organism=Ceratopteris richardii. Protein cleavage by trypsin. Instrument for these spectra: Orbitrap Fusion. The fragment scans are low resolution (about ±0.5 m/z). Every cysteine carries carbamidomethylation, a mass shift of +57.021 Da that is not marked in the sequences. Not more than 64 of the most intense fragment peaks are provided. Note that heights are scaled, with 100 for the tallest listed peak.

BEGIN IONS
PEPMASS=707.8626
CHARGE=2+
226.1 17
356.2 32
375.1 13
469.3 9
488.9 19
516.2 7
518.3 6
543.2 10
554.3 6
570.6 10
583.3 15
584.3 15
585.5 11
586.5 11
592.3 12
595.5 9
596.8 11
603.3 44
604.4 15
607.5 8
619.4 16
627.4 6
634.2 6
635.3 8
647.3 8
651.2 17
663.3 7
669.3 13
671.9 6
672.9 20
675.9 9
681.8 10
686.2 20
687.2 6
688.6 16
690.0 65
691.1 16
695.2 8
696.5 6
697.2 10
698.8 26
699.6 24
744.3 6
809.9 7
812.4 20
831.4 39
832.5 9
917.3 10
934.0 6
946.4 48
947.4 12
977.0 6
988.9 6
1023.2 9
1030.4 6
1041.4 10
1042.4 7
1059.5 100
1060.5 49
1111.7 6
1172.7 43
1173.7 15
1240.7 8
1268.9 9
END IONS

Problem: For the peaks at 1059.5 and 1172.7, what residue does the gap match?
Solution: Measured gap 113.2 versus residue mass 113.1: a match to leucine or isoleucine (L/I).

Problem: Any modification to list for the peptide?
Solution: No.

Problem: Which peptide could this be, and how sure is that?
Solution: NQILDEVDIAER
Chance of being right: 99%

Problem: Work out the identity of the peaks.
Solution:
| m/z | ion |
|---|---|
| 226.1 | b2-NH3 |
| 356.2 | b3 |
| 375.1 | y3 |
| 469.3 | b4 |
| 584.3 | b5 |
| 603.3 | y5 |
| 604.4 | y5 isotope |
| 696.5 | b6-NH3 |
| 698.8 | prec-H2O++ |
| 812.4 | b7 |
| 831.4 | y7 |
| 832.5 | y7 isotope |
| 946.4 | y8 |
| 947.4 | y8 isotope |
| 1059.5 | y9 |
| 1060.5 | y9 isotope |
| 1111.7 | b10 |
| 1172.7 | y10 |
| 1173.7 | y10 isotope |
| 1240.7 | b11 |